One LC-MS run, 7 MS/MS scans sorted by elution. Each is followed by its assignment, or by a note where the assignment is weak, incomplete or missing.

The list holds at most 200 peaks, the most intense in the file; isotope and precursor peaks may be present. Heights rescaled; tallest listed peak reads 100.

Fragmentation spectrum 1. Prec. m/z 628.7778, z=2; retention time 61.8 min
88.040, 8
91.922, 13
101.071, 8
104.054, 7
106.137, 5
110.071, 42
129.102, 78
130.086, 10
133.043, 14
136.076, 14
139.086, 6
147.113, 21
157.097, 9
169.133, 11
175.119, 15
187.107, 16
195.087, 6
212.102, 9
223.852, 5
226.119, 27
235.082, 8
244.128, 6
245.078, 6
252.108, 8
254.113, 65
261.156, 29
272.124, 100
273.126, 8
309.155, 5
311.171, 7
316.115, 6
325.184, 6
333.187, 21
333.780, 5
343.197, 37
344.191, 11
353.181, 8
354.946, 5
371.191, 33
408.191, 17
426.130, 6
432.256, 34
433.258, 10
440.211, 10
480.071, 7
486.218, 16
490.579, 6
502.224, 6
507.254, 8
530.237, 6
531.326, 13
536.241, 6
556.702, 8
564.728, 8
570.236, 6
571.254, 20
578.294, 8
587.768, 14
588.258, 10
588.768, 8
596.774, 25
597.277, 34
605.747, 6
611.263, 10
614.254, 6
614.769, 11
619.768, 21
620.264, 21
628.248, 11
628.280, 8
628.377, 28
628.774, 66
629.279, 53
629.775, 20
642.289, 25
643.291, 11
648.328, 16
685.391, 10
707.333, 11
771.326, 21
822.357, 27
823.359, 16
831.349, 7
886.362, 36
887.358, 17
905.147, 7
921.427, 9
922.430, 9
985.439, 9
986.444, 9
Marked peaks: y1 +K at 147.113; y2 +N at 261.156; y3 +M[Oxidation] at 408.191; y4 +Y at 571.254; y5 +A at 642.289; y6 +E at 771.326; y7 +D at 886.362; y8 +V at 985.439; b1 +[Formyl]-K at 157.097; b2 +D at 272.124; b3 +V at 371.191; b4 +D at 486.218; y1-NH3 at 130.086; y3-CH4SO at 344.191; y4-CH4SO at 507.254; y5-CH4SO at 578.294; y6-CH4SO at 707.333; y7-CH4SO at 822.357; y8-CH4SO at 921.427; b2-H2O at 254.113; b3-H2O at 353.181; b7-H2O at 831.349; a1 at 129.102; a2 at 244.128; a3 at 343.197; precursor-CH4SO++ at 596.774; precursor-H2O++ at 619.768; precursor++ at 628.774; int. DE at 245.078; int. DEA at 316.115; imm. D at 88.040; imm. M at 104.054; imm. Y at 136.076; b2 M+1 at 273.126; precursor-CH4SO++ M+1 at 597.277; precursor-H2O++ M+1 at 620.264; precursor++ M+1 at 629.279; precursor++ M+2 at 629.775; y5 M+1 at 643.291; y7-CH4SO M+1 at 823.359; y7 M+1 at 887.358; y8-CH4SO M+1 at 922.430; y8 M+1 at 986.444
Best candidate: [Formyl]-KDVDEAYM[Oxidation]NK (90%)

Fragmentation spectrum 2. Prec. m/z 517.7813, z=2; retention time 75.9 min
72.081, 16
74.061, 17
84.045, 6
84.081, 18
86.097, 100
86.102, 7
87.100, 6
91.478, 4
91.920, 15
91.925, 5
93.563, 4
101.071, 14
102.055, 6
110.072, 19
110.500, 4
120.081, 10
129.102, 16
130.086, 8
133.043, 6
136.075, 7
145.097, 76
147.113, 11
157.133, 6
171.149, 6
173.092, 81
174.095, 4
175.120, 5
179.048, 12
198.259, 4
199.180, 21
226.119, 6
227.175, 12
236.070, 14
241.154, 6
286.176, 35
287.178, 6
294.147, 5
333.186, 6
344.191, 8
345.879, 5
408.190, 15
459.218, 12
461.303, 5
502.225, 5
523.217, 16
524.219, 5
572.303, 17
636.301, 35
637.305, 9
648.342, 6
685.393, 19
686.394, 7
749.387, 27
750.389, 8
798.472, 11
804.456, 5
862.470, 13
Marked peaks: y1 +K at 147.113; y2 +M[Oxidation] at 294.147; y3 +N at 408.190; y4 +D at 523.217; y5 +L at 636.301; y6 +L at 749.387; y7 +L at 862.470; b2 +TA at 173.092; b3 +L at 286.176; y1-H2O at 129.102; y1-NH3 at 130.086; y3-CH4SO at 344.191; y4-CH4SO at 459.218; y5-CH4SO at 572.303; y7-CH4SO at 798.472; a1 at 74.061; a2 at 145.097; int. LL-CO at 199.180; int. LL at 227.175; imm. K-NH3 at 84.081; imm. L/I at 86.097; imm. L/I M+1 at 87.100; b2 M+1 at 174.095; b3 M+1 at 287.178; y4 M+1 at 524.219; y5 M+1 at 637.305; y6 M+1 at 750.389
Best candidate: TALLLDNM[Oxidation]K (99%)

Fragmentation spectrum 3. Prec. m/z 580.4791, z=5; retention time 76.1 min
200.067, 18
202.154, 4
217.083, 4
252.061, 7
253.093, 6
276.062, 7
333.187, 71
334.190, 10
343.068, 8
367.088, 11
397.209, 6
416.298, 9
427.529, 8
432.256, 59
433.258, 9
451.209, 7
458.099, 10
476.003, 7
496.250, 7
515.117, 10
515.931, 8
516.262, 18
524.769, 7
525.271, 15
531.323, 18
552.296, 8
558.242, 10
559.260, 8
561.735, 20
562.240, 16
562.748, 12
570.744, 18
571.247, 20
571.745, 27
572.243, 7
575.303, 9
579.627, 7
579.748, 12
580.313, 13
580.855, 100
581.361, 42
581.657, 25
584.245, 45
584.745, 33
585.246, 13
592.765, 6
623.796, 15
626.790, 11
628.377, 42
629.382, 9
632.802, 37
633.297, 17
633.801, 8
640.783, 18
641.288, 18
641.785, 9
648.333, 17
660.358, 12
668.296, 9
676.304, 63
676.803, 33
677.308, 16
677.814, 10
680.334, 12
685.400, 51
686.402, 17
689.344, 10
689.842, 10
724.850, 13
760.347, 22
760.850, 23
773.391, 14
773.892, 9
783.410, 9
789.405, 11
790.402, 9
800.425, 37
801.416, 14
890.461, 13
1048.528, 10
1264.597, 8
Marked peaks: y3 +RLK at 416.298; y4 +D at 531.323; y5 +E at 660.358; y6 +E at 789.405; y7 +T at 890.461; y8++ +T at 496.250; y9 +G at 1048.528; y9++ at 524.769; y11 +DT at 1264.597; y11++ at 632.802; y12++ +L at 689.344; y14++ +PA at 773.391; y14+++ at 515.931; b10++ at 584.245; b11++ +L at 640.783; b11+++ at 427.529; b12++ +A at 676.304; b12+++ at 451.209; b14++ +PA at 760.347; y9-NH3++ at 516.262; y11-H2O++ at 623.796; y12-H2O++ at 680.334; precursor++++ at 724.850; int. DLAP at 397.209; y9++ M+1 at 525.271; b10++ M+1 at 584.745; b10++ M+2 at 585.246; b11++ M+1 at 641.288; b11++ M+2 at 641.785; b12++ M+1 at 676.803; b12++ M+2 at 677.308; b12++ M+3 at 677.814; y12++ M+1 at 689.842; b14++ M+1 at 760.850; y14++ M+1 at 773.892; y6 M+1 at 790.402
Best candidate: KDNGEFSHHDLAPALDTGTTEEDRLK via the M+2 peak (90%)

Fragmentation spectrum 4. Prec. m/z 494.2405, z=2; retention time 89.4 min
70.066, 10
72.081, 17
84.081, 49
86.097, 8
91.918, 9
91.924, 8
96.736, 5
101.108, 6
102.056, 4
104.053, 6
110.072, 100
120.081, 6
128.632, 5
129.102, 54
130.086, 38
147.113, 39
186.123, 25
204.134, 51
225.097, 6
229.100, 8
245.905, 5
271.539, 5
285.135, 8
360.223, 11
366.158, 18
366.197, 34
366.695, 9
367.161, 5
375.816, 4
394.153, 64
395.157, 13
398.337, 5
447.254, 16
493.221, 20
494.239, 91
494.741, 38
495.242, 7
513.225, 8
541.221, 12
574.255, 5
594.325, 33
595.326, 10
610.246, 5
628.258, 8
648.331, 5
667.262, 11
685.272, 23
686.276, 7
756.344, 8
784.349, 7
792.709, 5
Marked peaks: y1 +K at 147.113; y2 +G at 204.134; y4 +GV at 360.223; y5 +S at 447.254; y6 +F at 594.325; y7++ +H at 366.197; b3 +C[Pyro-carbamidomethyl]LH at 394.153; b4 +F at 541.221; b5 +S at 628.258; b6 +G at 685.272; b7 +V at 784.349; y1-H2O at 129.102; y1-NH3 at 130.086; y2-H2O at 186.123; b5-H2O at 610.246; b6-H2O at 667.262; a2 at 229.100; a3 at 366.158; a4 at 513.225; a7 at 756.344; precursor++ at 494.239; int. HF at 285.135; imm. V at 72.081; imm. K-NH3 at 84.081; imm. L/I at 86.097; imm. K at 101.108; imm. H at 110.072; imm. F at 120.081; a3 M+1 at 367.161; b3 M+1 at 395.157; precursor++ M+1 at 494.741; precursor++ M+2 at 495.242; y6 M+1 at 595.326; b6 M+1 at 686.276
Best candidate: C[Pyro-carbamidomethyl]LHFSGVGK (75%)

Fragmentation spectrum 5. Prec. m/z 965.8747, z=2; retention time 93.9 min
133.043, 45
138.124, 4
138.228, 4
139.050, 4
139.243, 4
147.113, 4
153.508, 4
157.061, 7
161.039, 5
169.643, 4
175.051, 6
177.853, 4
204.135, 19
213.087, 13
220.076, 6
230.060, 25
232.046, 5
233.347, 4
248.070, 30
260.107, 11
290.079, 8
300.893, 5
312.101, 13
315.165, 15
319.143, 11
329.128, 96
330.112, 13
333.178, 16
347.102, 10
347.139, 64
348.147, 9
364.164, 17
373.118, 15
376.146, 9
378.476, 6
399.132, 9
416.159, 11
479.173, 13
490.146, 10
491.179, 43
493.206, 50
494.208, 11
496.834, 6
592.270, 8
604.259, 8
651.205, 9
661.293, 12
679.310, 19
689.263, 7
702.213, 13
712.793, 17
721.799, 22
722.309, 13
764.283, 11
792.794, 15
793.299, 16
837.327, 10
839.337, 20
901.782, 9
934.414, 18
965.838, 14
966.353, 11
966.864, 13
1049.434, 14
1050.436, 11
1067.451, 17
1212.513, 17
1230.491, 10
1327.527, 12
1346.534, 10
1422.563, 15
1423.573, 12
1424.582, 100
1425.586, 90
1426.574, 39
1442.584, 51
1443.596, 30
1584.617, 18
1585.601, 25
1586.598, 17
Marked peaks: no assignments
Best candidate: unknown

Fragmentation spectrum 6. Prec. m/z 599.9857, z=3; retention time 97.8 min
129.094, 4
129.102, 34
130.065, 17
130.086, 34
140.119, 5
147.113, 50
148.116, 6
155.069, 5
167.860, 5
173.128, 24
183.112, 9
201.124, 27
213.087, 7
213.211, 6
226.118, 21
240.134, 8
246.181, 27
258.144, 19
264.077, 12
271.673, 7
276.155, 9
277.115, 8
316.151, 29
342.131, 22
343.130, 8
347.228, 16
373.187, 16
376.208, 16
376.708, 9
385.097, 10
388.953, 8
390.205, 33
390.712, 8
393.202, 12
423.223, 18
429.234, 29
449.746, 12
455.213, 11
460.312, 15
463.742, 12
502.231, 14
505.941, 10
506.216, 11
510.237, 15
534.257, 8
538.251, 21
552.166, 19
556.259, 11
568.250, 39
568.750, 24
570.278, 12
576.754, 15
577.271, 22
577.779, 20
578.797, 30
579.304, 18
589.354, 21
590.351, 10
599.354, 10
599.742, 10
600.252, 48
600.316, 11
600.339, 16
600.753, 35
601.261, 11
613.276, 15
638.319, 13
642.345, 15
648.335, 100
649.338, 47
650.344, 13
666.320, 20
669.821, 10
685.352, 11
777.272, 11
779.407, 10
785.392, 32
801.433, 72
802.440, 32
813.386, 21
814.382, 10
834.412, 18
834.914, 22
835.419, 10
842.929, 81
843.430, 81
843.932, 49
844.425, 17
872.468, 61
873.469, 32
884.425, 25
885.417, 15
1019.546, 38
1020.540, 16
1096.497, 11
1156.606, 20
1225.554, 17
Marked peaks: no assignments
Best candidate: none found

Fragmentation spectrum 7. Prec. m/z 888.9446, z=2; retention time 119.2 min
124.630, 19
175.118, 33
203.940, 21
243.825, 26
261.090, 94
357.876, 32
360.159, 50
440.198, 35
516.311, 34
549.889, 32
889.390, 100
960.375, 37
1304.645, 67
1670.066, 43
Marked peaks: y1 +R at 175.118; y4 +LID at 516.311; y11 at 1304.645; b2 +ME at 261.090; b3 +V at 360.159
Best candidate: MEVLTDSEGWILIDR (90%)

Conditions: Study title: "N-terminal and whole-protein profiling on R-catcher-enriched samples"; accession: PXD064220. Material from Homo sapiens was analysed. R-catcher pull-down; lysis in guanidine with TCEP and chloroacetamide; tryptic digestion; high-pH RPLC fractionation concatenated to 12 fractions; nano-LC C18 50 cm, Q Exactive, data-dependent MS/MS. Sample conditions: material: cell line lysate, R-catcher-enriched proteins; treatment: R-catcher pull-down (N-terminal arginylation binder); extract: whole-protein tryptic digest, high-pH RPLC fractionated; fraction: high-pH fraction 05. Cleavage enzyme: trypsin. Fragmentation: HCD; instrument: Q Exactive.